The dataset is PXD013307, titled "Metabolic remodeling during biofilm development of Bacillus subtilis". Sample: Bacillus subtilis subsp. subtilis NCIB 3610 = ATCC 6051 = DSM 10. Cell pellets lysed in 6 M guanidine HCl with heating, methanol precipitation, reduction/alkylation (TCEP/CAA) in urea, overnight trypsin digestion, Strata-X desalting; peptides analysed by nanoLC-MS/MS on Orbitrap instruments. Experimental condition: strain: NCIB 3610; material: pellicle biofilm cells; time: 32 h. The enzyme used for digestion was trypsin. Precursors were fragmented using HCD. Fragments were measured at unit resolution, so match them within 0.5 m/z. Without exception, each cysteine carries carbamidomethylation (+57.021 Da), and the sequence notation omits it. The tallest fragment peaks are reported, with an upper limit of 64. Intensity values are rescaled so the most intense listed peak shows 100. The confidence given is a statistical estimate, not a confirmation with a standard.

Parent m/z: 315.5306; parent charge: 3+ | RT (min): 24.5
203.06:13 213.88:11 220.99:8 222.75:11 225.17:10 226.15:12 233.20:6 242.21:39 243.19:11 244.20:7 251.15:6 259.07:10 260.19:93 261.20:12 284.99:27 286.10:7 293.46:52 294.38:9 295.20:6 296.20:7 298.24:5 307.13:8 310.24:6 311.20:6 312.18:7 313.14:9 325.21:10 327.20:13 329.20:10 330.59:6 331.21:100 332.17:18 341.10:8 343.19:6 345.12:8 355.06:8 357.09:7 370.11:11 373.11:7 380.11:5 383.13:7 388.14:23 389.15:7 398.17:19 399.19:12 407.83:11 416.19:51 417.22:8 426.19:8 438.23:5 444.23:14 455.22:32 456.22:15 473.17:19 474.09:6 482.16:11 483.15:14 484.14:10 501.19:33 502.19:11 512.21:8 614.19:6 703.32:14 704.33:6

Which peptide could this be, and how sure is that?
LKSDGLALK
Probability correct: 99%

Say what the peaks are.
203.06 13 ?
213.88 11 ?
220.99 8 ?
222.75 11 y4²⁺ or b4²⁺
225.17 10 ?
226.15 12 ?
233.20 6 ?
242.21 39 ?
243.19 11 ?
244.20 7 ?
251.15 6 ?
259.07 10 ?
260.19 93 y2
261.20 12 ?
284.99 27 ?
286.10 7 ?
293.46 52 ?
294.38 9 ?
295.20 6 ?
296.20 7 ?
298.24 5 ?
307.13 8 ?
310.24 6 ?
311.20 6 ?
312.18 7 b3-NH3
313.14 9 y3-H2O
325.21 10 ?
327.20 13 ?
329.20 10 b3
330.59 6 ?
331.21 100 y3
332.17 18 ?
341.10 8 ?
343.19 6 ?
345.12 8 ?
355.06 8 ?
357.09 7 ?
370.11 11 ?
373.11 7 ?
380.11 5 ?
383.13 7 ?
388.14 23 ?
389.15 7 ?
398.17 19 ?
399.19 12 ?
407.83 11 ?
416.19 51 y8²⁺
417.22 8 ?
426.19 8 ?
438.23 5 ?
444.23 14 y4 or b4
455.22 32 ?
456.22 15 ?
473.17 19 ?
474.09 6 ?
482.16 11 ?
483.15 14 ?
484.14 10 ?
501.19 33 b5
502.19 11 b5 M+1
512.21 8 ?
614.19 6 ?
703.32 14 y7
704.33 6 y7 M+1

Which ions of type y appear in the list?
y2, y3, y7 and y8.

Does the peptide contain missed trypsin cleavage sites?
Yes; the enzyme missed 1, after K2.